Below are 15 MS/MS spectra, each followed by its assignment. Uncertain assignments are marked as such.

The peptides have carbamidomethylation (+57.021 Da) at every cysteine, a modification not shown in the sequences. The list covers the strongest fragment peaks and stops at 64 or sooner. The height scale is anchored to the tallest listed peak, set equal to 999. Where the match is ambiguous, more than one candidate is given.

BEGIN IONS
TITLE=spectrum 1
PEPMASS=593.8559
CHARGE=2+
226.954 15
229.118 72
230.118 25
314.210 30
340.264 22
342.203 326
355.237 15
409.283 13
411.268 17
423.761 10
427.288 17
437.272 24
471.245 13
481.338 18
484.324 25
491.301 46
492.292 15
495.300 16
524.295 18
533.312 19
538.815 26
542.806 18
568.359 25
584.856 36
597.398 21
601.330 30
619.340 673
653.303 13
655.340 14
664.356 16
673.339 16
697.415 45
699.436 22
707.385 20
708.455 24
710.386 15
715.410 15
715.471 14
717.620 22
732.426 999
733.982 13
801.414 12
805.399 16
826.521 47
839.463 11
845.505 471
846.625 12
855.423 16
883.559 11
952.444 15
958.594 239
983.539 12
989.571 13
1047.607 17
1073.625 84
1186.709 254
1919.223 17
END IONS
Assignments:
ion	m/z
b2	229.118
a3	314.210
b3	342.203
b4-H2O	437.272
p-H2O^2	584.856
y4-H2O	601.330
y4	619.340
b6	697.415
y5	732.426
y6	845.505
y7	958.594
y8	1073.625
p	1186.709
Best candidate: LDLLLEK(hib)TR
ID confidence: good, 90%
PTMs: hydroxyisobutyrylation on K7; Calculated monoisotopic mass: 1185.6969 Da; Precursor error: +0.3 ppm; Cleavages seen: 6 of 8; Observed mass: 1185.697 Da

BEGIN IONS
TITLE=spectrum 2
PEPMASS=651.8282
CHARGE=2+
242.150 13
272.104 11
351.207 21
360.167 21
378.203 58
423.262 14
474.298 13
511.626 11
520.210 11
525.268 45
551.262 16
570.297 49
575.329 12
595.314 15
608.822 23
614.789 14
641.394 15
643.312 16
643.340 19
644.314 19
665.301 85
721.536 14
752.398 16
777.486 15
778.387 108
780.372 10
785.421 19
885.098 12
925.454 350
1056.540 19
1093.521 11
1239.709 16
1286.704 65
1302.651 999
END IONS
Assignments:
ion	m/z
b2	378.203
b3	525.268
y4	551.262
y8^2	570.297
p-NH3^2	643.312
y5	665.301
b5	752.398
y6	778.387
y7	925.454
p	1302.651
Best candidate: YK(hib)FLNNFDR
ID confidence: good, 90%
PTMs: hydroxyisobutyrylation on K2; Calculated monoisotopic mass: 1301.6404 Da; Precursor error: +1.1 ppm; Cleavages seen: 5 of 8; Observed mass: 1301.642 Da

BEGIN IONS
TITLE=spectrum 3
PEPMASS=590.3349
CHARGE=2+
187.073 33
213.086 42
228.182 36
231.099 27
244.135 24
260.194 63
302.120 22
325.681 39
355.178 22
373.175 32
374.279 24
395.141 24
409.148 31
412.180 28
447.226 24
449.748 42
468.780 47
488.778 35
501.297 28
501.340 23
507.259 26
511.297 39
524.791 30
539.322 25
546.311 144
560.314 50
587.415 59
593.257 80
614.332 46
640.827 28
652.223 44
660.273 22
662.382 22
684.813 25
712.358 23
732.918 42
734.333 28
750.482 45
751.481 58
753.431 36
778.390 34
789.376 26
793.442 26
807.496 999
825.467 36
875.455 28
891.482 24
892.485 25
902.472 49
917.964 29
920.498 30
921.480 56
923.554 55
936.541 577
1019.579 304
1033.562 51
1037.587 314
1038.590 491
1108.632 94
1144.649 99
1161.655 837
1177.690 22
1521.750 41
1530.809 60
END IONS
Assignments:
ion	m/z
internal-EG	187.073
internal-TE-H2O	213.086
internal-TE	231.099
y2	260.194
b4	373.175
b5-H2O	412.180
y7^2	468.780
y9-NH3^2	546.311
y4	587.415
b6	593.257
y5	750.482
b7-H2O	789.376
y6	807.496
b8-H2O	902.472
y7	936.541
y8-H2O	1019.579
b9	1033.562
y8	1037.587
y9	1108.632
Best candidate: AATEGYK(hib)ILK
ID confidence: good, 90%
PTMs: hydroxyisobutyrylation on K7; Calculated monoisotopic mass: 1178.6547 Da; Precursor error: +0.5 ppm; Cleavages seen: 8 of 9; Observed mass: 1178.655 Da

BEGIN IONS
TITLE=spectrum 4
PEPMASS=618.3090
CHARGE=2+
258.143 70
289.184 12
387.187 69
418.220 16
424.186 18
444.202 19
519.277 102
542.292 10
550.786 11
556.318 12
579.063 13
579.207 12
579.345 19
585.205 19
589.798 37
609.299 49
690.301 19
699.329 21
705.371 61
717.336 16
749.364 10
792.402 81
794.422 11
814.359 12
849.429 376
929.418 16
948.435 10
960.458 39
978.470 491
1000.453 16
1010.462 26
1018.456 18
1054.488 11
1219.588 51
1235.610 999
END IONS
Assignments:
ion	m/z
b2	258.143
y3	289.184
b3	387.187
y4	418.220
b4	444.202
y5	519.277
y11^2	589.798
p-H2O^2	609.299
b7-H2O	699.329
y7	705.371
b7	717.336
y8	792.402
y9	849.429
b9-H2O	929.418
y10-H2O	960.458
y10	978.470
b10-H2O	1000.453
b10	1018.456
Best candidate: GK(lac)EGSSVTEAAK
ID confidence: good, 90%
PTMs: lactylation on K2; Calculated monoisotopic mass: 1234.6041 Da; Precursor error: -0.5 ppm; Cleavages seen: 9 of 11; Observed mass: 1234.603 Da

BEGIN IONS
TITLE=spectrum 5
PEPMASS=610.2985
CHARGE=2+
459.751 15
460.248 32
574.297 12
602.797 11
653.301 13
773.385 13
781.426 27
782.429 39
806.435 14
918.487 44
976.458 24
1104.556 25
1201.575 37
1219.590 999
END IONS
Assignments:
ion	m/z
y6^2	459.751
b4	653.301
y5	781.426
y6	918.487
y7	1104.556
p	1219.590
Best candidate: DWHK(hib)FCLK
ID confidence: tentative, 40%
Observed mass: 1218.582 Da

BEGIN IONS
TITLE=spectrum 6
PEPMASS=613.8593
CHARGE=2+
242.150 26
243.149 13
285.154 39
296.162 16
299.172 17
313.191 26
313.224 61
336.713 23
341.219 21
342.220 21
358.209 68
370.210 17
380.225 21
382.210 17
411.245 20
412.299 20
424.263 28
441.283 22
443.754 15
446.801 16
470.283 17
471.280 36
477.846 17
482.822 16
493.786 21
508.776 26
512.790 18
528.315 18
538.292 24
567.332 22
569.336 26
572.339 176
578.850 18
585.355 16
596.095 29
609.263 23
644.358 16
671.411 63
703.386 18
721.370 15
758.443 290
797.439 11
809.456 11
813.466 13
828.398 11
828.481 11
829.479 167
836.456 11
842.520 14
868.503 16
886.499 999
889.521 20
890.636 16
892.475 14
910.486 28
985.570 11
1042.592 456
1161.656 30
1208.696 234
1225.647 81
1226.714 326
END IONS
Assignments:
ion	m/z
b3	242.150
internal-GVGA	285.154
a4	313.224
b4	341.219
y3	358.209
b5-H2O	380.225
y8^2	443.754
y10-H2O^2	512.790
y11-H2O^2	569.336
y4	572.339
y5	671.411
y6	758.443
y7	829.479
y8	886.499
y9	985.570
y10	1042.592
p	1226.714
Best candidate: ALGVGASVK(hib)NPK
ID confidence: good, 90%
PTMs: hydroxyisobutyrylation on K9; Calculated monoisotopic mass: 1225.7030 Da; Precursor error: +0.8 ppm; Cleavages seen: 8 of 11; Observed mass: 1225.704 Da

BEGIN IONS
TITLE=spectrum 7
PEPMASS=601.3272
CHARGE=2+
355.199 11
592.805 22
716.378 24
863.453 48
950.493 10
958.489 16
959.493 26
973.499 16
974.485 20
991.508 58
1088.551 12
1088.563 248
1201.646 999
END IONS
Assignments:
ion	m/z
y3-H2O	355.199
y5	716.378
y6	863.453
b7	958.489
y7-H2O	973.499
y7-NH3	974.485
y7	991.508
y8	1088.563
p	1201.646
Best candidate: LPQFK(hib)EEPK
ID confidence: good, 85%
PTMs: hydroxyisobutyrylation on K5; Calculated monoisotopic mass: 1200.6390 Da; Precursor error: +0.7 ppm; Cleavages seen: 5 of 8; Observed mass: 1200.640 Da

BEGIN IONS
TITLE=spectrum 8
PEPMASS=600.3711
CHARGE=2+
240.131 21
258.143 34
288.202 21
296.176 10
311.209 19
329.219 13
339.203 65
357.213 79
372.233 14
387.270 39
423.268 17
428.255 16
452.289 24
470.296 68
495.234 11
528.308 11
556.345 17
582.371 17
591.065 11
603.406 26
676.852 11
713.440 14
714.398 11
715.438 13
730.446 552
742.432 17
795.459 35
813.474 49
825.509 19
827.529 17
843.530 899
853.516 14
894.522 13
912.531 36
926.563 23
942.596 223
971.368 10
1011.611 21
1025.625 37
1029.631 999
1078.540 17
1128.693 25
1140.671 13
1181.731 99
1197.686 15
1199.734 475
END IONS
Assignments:
ion	m/z
b3-H2O	240.131
b3	258.143
y2	288.202
a4	329.219
b4-H2O	339.203
b4	357.213
y3	387.270
b5-H2O	452.289
b5	470.296
y9-NH3^2	556.345
y5	730.446
b7-H2O	795.459
b7	813.474
y6-H2O	825.509
y6	843.530
b8-H2O	894.522
b8	912.531
y7	942.596
y8-H2O	1011.611
b9	1025.625
y8	1029.631
y9	1128.693
p	1199.734
Best candidate: AVSVIEK(hib)VLR
ID confidence: good, 90%
PTMs: hydroxyisobutyrylation on K7; Calculated monoisotopic mass: 1198.7285 Da; Precursor error: -0.7 ppm; Cleavages seen: 8 of 9; Observed mass: 1198.728 Da

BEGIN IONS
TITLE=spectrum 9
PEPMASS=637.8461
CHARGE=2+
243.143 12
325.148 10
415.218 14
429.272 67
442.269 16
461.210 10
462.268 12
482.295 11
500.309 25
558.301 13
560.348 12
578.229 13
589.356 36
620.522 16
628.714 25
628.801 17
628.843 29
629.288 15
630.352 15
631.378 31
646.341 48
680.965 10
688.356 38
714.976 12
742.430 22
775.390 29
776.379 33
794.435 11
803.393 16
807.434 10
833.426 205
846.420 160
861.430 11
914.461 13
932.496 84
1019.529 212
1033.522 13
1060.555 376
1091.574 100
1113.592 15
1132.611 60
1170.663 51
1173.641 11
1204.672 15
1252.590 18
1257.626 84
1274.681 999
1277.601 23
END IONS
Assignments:
ion	m/z
internal-LSVD	415.218
b5	442.269
y9-NH3^2	558.301
y4	589.356
p-H2O^2	628.843
y6	833.426
y7	932.496
y8	1019.529
y9	1132.611
p	1274.681
Best candidate: AALSVDEVEK(hib)K
ID confidence: tentative, 55%
Could also be: AALSVDEVEKK(hib), speculative, 35%
These differ only in where the modification sits.
Observed mass: 1273.678 Da

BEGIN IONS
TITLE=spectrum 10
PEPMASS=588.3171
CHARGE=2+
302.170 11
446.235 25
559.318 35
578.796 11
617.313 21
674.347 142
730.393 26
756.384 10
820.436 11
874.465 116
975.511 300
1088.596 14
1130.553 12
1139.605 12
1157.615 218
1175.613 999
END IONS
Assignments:
ion	m/z
b3	302.170
y5	446.235
y6	559.318
b5	617.313
y7	674.347
b6	730.393
y8	874.465
y9	975.511
y10	1088.596
Best candidate: SLTK(lac)DLGGNAK
ID confidence: good, 90%
PTMs: lactylation on K4; Calculated monoisotopic mass: 1174.6194 Da; Precursor error: +0.2 ppm; Cleavages seen: 6 of 10; Observed mass: 1174.620 Da

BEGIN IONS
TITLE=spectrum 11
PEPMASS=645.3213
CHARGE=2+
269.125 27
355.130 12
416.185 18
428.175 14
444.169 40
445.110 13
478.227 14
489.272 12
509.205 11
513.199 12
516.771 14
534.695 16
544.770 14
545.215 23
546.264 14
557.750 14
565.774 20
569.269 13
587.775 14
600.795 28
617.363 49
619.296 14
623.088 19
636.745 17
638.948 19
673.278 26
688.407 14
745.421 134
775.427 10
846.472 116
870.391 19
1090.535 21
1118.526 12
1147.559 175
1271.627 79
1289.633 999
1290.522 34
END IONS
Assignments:
ion	m/z
b5	444.169
b6	545.215
y10-NH3^2	565.774
y11-H2O^2	600.795
y4	617.363
b8	673.278
y5	688.407
y6	745.421
y7	846.472
b9-NH3	870.391
y9	1090.535
y10	1147.559
p	1289.633
Best candidate: AAGDETGAK(hib)VER
ID confidence: good, 90%
PTMs: hydroxyisobutyrylation on K9; Calculated monoisotopic mass: 1288.6259 Da; Precursor error: +1.7 ppm; Cleavages seen: 6 of 11; Observed mass: 1288.628 Da

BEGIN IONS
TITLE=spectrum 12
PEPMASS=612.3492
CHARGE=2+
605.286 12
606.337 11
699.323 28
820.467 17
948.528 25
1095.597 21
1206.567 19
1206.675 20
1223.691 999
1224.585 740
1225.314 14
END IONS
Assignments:
ion	m/z
y5	606.337
y6	820.467
y7	948.528
y8	1095.597
p	1223.691
Best candidate: KFQK(hib)QFGVR
ID confidence: tentative, 40%
Observed mass: 1222.684 Da

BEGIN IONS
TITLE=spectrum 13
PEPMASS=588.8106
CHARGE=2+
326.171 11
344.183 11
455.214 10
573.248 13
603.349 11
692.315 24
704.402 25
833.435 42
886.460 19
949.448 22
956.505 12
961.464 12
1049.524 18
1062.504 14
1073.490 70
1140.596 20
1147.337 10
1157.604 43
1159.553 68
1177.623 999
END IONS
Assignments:
ion	m/z
b2-H2O	326.171
b2	344.183
b3-H2O	455.214
y5	603.349
y6	704.402
y7	833.435
Best candidate: EK(hib)ETSQQLK
ID confidence: tentative, 40%
Observed mass: 1175.607 Da

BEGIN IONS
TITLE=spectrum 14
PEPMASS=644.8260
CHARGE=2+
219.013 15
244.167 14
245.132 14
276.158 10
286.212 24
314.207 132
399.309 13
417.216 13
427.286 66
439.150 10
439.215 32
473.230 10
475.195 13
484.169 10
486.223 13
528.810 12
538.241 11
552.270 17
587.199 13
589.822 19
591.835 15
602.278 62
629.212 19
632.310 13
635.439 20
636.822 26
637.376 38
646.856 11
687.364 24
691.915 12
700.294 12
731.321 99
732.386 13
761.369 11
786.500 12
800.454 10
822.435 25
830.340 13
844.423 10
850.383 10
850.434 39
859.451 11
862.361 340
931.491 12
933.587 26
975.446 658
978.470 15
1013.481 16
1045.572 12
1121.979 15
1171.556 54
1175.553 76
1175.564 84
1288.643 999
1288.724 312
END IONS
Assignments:
ion	m/z
internal-IM	245.132
y2	276.158
a2	286.212
b2	314.207
b6-NH3^2	417.216
b3	427.286
y3	439.215
y4	602.278
b5	687.364
y5	731.321
a6	822.435
b6	850.434
y6	862.361
y7	975.446
y8	1175.564
p	1288.643
Best candidate: LK(lac)IMEYYEK
ID confidence: good, 90%
PTMs: lactylation on K2; Calculated monoisotopic mass: 1287.6421 Da; Precursor error: -3.6 ppm; Cleavages seen: 7 of 8; Observed mass: 1287.637 Da

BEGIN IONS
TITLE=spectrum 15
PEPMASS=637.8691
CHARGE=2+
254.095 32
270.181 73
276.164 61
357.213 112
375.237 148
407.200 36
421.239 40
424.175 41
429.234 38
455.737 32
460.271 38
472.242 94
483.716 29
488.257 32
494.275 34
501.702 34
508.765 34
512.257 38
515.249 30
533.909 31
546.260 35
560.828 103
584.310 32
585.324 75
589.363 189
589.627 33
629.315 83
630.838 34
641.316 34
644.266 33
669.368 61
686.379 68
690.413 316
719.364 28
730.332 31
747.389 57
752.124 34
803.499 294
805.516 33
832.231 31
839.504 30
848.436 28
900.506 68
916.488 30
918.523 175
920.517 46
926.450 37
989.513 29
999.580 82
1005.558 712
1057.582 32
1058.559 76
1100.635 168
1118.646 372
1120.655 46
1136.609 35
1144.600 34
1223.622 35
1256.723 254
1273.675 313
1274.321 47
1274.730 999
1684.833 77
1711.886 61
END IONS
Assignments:
ion	m/z
b3	270.181
y2	276.164
b4	357.213
y3	375.237
internal-LSDL	429.234
b5	472.242
y8-H2O^2	494.275
b6	585.324
y4	589.363
b7	686.379
y5	690.413
y6	803.499
b8	900.506
y7	918.523
b9	999.580
y8	1005.558
b10	1100.635
y9	1118.646
p	1274.730
Best candidate: GVLSDLTK(hib)VTR
ID confidence: good, 90%
PTMs: hydroxyisobutyrylation on K8; Calculated monoisotopic mass: 1273.7242 Da; Precursor error: -0.4 ppm; Cleavages seen: 9 of 10; Observed mass: 1273.724 Da

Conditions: The sample material stems from Mus musculus. The protease here was trypsin. The mass spectrometer used for acquisition was timsTOF Pro. Fragments with a clear isotope pattern were recalculated as singly charged ions.